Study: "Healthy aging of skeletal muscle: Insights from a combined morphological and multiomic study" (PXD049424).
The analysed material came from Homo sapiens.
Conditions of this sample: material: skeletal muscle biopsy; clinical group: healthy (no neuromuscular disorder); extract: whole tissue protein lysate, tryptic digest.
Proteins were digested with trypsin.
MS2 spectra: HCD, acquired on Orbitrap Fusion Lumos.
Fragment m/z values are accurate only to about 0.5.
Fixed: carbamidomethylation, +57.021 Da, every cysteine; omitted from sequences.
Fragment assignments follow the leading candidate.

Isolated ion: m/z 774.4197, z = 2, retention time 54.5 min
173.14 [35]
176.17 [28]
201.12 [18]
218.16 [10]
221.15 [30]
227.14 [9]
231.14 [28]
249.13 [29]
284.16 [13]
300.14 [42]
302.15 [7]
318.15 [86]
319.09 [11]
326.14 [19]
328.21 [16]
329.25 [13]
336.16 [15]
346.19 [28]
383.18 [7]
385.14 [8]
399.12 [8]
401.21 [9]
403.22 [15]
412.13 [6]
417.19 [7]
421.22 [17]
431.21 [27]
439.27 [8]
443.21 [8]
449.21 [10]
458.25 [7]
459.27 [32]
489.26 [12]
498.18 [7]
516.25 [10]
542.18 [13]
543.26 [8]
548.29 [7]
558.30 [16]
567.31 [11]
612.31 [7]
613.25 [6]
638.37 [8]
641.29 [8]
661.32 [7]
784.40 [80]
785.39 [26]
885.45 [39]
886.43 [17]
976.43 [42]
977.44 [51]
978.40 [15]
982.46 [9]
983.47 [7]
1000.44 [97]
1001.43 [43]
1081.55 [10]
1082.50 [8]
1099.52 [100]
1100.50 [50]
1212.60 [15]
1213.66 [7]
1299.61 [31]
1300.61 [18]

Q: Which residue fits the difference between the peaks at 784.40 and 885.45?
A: Difference 101.05, in line with threonine (T) (residue mass 101.05).

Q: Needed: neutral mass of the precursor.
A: (m/z − 1.00728) × 2 = 1546.825 Da.

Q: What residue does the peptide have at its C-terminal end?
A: Lysine, i.e. K.

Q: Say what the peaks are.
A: y2 at 218.16 | y3 at 346.19 | y4 at 459.27 | y5 at 558.30 | y7 at 784.40 | y8 at 885.45 | y8^2 at 443.21 | y9 at 1000.44 | y10 at 1099.52 | y11 at 1212.60 | y12 at 1299.61 | b2 at 249.13 | b3 at 336.16 | b4 at 449.21 | b5 at 548.29 | y2-17 at 201.12 | y3-18 at 328.21 | y9-18 at 982.46 | y10-18 at 1081.55 | y12-18^2 at 641.29 | b2-18 at 231.14 | b3-18 at 318.15 | b4-18 at 431.21 | a2 at 221.15 | a4 at 421.22 | y7 isotope at 785.39 | y8 isotope at 886.43 | y9 isotope at 1001.43 | y10 isotope at 1100.50 | y11 isotope at 1213.66 | y12 isotope at 1300.61

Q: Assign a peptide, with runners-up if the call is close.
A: FTSIVDTPEVIQAK
Match confidence: 99%

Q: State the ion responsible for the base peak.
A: The ion at m/z 1099.52 is y10, corresponding to the last 10 residues (VDTPEVIQAK), charge 1+.

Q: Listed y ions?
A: y2, y3, y4, y5, y7, y8, y9, y10, y11 and y12.

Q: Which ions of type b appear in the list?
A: b2, b3, b4 and b5.

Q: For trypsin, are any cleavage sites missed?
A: There are none.